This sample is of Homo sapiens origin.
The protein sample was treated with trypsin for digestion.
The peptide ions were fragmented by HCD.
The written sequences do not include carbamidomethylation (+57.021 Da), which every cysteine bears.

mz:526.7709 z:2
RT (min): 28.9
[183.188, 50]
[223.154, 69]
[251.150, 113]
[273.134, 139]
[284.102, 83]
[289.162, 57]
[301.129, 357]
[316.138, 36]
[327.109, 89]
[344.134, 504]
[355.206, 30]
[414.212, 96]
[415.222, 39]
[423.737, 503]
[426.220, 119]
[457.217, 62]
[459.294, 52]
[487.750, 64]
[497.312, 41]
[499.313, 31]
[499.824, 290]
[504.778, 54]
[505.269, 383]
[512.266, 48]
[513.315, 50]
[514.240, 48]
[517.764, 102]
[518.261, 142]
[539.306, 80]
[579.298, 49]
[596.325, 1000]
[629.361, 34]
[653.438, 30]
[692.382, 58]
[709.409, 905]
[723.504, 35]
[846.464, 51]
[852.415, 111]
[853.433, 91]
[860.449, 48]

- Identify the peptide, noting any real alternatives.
  * [Carbamyl]-YHLGLHNR (confidence 0.99)

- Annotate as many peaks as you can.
  HL-CO internal 223.15, HL internal 251.15, y(2) 289.16, a(2) 316.14, b(2) 344.13, y(6)++ 355.21, y(7)-NH3++ 415.22, y(7)++ 423.74, y(3) 426.22, b(3) 457.22, b(4) 514.24, parent-H2O++ 517.76, parent-NH3++ 518.26, y(4) 539.31, y(5)-NH3 579.30, y(5) 596.33, y(6)-NH3 692.38, y(6) 709.41, y(7) 846.46